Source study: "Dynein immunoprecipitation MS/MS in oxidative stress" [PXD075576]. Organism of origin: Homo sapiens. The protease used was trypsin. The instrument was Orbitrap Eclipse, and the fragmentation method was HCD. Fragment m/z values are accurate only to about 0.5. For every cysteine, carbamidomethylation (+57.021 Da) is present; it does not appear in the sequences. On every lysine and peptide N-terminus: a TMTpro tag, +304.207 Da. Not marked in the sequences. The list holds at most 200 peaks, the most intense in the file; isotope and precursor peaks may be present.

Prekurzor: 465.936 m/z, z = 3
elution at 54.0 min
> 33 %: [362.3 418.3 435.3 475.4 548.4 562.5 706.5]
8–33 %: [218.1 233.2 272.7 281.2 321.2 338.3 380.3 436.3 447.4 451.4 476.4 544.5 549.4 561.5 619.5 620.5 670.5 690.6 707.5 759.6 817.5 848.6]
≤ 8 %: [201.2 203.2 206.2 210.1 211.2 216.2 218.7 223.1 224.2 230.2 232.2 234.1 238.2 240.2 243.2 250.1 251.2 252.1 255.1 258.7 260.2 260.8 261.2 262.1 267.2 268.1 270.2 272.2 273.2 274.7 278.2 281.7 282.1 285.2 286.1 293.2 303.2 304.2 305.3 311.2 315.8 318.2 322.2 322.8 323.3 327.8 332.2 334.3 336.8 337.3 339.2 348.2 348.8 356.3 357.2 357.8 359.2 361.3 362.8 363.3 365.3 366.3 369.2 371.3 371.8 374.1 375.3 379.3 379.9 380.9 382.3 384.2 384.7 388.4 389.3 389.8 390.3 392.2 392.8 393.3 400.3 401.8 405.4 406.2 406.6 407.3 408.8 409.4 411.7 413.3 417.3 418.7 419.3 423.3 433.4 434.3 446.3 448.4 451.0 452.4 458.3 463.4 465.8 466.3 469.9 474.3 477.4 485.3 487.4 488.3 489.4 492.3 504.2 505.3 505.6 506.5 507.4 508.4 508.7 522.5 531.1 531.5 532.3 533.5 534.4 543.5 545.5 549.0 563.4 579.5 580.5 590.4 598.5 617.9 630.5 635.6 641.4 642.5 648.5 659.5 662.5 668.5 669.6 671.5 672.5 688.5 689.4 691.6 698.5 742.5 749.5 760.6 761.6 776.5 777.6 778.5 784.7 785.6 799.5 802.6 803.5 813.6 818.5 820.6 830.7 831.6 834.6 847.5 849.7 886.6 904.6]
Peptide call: GLSQSALPYR - 99%
PTMs: only the fixed ones
Molecular formula: C56[13C]7H103N15[15N]2O18
Theoretical neutral mass: 1394.7843 Da
Intensity explained: 56%
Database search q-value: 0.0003
From protein: Small ribosomal subunit protein uS15 (RPS13, P62277)
Protein positions: 10-19
Taxon: Homo sapiens
Stretches of unproven order: Y9-R10
Annotation: [(338.3, "y2 +YR"), (435.3, "y3 +P"), (218.1, "y3^2+"), (548.4, "y4 +L"), (619.5, "y5 +A"), (706.5, "y6 +S"), (834.6, "y7 +Q"), (362.3, "b1 +G"), (475.4, "b2 +L"), (562.5, "b3 +S"), (690.6, "b4 +Q"), (777.6, "b5 +S"), (848.6, "b6 +A"), (321.2, "y2-NH3"), (817.5, "y7-NH3"), (544.5, "b3-H2O"), (759.6, "b5-H2O"), (380.3, "b5-H2O^2+"), (334.3, "a1"), (447.4, "a2"), (534.4, "a3"), (436.3, "y3 M+1"), (476.4, "b2 M+1"), (545.5, "b3-H2O M+1"), (563.4, "b3 M+1"), (620.5, "y5 M+1"), (691.6, "b4 M+1"), (707.5, "y6 M+1"), (760.6, "b5-H2O M+1"), (778.5, "b5 M+1"), (818.5, "y7-NH3 M+1"), (849.7, "b6 M+1")]